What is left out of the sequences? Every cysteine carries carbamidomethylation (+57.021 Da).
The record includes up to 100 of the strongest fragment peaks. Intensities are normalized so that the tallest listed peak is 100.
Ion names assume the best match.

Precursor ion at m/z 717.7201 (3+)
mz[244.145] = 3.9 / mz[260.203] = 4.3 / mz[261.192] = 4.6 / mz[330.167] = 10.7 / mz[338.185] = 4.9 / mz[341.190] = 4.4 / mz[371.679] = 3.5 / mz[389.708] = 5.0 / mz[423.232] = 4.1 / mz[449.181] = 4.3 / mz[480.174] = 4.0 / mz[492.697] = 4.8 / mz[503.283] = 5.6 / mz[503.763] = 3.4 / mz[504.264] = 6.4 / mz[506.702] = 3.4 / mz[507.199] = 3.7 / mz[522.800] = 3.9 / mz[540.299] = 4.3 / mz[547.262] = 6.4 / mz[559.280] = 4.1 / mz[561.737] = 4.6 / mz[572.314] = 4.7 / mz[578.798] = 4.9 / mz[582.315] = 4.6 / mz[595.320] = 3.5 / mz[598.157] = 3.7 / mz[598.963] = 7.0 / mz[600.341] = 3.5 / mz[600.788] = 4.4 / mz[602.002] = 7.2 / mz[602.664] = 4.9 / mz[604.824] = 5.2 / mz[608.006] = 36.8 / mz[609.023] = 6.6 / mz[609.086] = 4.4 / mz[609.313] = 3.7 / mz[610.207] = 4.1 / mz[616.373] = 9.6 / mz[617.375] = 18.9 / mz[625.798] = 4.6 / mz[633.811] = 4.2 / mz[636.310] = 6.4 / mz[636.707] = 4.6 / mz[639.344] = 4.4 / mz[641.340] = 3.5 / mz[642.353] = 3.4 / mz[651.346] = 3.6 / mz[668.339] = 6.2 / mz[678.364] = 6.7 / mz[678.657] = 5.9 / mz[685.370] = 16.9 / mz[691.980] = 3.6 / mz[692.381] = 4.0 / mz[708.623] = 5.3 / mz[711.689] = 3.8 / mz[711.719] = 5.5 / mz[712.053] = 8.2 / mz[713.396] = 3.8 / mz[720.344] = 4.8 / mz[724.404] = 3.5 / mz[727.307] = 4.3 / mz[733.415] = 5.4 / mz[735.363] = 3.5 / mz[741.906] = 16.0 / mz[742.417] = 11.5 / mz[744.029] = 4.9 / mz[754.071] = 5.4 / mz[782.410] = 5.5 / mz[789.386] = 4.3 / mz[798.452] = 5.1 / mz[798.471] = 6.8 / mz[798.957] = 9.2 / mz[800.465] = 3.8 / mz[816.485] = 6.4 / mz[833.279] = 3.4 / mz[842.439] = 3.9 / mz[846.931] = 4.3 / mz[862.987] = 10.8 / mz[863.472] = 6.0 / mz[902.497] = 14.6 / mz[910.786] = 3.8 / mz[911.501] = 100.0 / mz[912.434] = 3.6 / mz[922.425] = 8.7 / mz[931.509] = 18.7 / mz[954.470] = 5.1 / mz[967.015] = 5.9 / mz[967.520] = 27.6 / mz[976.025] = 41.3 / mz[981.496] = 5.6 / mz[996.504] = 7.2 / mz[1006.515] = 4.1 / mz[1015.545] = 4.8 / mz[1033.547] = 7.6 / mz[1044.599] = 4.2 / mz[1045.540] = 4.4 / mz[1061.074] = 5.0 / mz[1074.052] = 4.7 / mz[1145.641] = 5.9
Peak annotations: 503.283 y4; 616.373 y5; 816.485 y7; 931.509 y8; 1044.599 y9; 522.800 y9^2; 1145.641 y10; 685.370 y12^2; 741.906 y13^2; 798.452 y14^2; 862.987 y15^2; 911.501 y16^2; 608.006 y16^3; 976.025 y17^2; 330.167 b3; 1006.515 b9; 503.763 b9^2; 668.339 b12^2; 798.471 y7-H2O; 902.497 y16-H2O^2; 967.015 y17-H2O^2; 967.520 y17-NH3^2; 711.719 p-H2O^3; 712.053 p-NH3^3; 338.185 int. LSH; 540.299 int. PEILS; 798.957 y14^2 isotope
First choice: SLEPEILSHTIDTVLNELK, 99%
PTMs: none
Formula: C95H159N23O33
Monoisotopic mass: 2150.1471 Da
Precursor mass error: -4.0 ppm
Matched intensity: 52%
Bond coverage: 12 of 18
Measured neutral mass: 2150.138 Da
Order not shown by the fragments: S1-L2, S8-H9, T13-V14, N16-K19

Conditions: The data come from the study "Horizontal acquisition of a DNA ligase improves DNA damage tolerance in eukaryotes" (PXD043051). The material is from Adineta vaga. Conditions of this sample: material: whole animal soluble protein extract. Digestion: trypsin. Acquisition instrument: timsTOF Pro.